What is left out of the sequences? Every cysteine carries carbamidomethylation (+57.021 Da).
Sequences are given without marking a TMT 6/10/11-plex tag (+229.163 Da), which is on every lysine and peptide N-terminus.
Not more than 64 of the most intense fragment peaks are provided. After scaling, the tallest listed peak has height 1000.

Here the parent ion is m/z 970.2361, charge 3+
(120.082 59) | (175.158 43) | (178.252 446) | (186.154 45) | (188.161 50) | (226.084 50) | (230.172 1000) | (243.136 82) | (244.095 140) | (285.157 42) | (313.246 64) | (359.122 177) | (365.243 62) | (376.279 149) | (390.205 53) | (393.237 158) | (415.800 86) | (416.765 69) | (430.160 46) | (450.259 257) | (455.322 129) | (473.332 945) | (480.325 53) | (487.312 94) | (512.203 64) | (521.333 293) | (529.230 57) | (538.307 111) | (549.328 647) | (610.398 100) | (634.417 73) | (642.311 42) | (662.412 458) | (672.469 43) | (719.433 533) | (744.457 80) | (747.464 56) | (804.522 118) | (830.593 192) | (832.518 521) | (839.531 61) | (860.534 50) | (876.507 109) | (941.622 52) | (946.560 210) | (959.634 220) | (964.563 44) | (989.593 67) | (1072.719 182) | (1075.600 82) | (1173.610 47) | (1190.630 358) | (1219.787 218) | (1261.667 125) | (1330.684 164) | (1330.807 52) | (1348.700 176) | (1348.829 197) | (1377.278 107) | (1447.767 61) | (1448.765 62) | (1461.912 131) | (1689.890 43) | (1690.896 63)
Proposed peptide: YGVLGLNEDASVLEFIEKPK
Confidence: confident, 99%
PTMs: only the fixed ones; Chemical formula: C126[13C]12H221N26[15N]3O38; Calculated monoisotopic mass: 2907.6566 Da; Explained intensity: 86%; Cleavages seen: 19 of 19; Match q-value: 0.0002; Order not shown by the fragments: none
Interpreted peaks: y(1) at 376.28, y(2) at 473.33, y(3) at 830.59, y(3)(2+) at 415.80, y(4) at 959.63, y(4)(2+) at 480.33, y(5) at 1072.72, y(6) at 1219.79, y(6)(2+) at 610.40, y(7) at 1348.83, y(8) at 1461.91, b(1) at 393.24, b(2) at 450.26, b(3) at 549.33, b(4) at 662.41, b(5) at 719.43, b(6) at 832.52, b(7) at 946.56, b(8) at 1075.60, b(9) at 1190.63, b(10) at 1261.67, b(11) at 1348.70, b(12) at 1447.77, b(14) at 1689.89, y(2)-18 at 455.32, y(4)-18 at 941.62, y(7)-18 at 1330.81, b(9)-17 at 1173.61, b(11)-18 at 1330.68, a(1) at 365.24, a(3) at 521.33, a(4) at 634.42, a(6) at 804.52, precursor-17(3+) at 964.56, NE-18 internal at 226.08, LE internal at 243.14, NE internal at 244.10, GLN internal at 285.16, NED internal at 359.12, LEF internal at 390.21, NEDA internal at 430.16, EK internal at 487.31, FIEK internal at 747.46, immonium F at 120.08, cleaved tag at 230.17, b(12) 13C at 1448.77, b(14) 13C at 1690.90

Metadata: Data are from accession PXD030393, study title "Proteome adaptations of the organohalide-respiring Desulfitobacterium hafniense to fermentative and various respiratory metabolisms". Sampled organism(s): Desulfitobacterium hafniense DCB-2. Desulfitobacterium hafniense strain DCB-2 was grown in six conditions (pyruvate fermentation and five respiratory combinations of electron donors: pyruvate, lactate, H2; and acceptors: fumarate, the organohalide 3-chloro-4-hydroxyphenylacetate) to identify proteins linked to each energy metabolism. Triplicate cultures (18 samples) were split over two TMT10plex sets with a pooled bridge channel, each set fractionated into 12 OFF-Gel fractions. The sample: strain: DCB-2; material: cells; extract: OFF-Gel peptide fraction; fraction: 02. The proteins underwent trypsin digestion. The peptide ions were fragmented by HCD; the mass spectrometer was Orbitrap Fusion Lumos.